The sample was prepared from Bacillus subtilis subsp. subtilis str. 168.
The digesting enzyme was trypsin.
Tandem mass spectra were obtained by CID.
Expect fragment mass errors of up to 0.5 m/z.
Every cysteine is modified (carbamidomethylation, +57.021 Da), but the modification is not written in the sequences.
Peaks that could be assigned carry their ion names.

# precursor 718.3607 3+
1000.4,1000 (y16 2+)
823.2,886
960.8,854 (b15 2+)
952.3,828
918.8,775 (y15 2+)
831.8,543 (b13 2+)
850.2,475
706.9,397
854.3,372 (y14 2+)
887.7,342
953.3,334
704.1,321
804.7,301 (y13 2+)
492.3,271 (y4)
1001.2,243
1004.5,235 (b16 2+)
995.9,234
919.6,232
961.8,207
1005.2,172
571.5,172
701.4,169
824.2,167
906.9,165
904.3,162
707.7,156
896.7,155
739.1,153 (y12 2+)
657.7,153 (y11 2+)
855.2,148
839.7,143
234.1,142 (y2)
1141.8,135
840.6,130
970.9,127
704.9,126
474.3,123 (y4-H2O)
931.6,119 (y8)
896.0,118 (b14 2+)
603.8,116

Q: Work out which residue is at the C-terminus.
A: K, that is, lysine.

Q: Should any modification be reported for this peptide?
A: Yep: an acetaldehyde adduct on the N-terminus.

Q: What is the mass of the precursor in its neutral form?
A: The neutral mass is 2152.060 Da, from (m/z − 1.00728) × 3.

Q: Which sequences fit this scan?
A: (+26.02)-KYEVMYIIRPNIDEESK
ID confidence: strong, 85%

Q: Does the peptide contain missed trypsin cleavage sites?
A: Yes, 1; the enzyme did not cut after K1.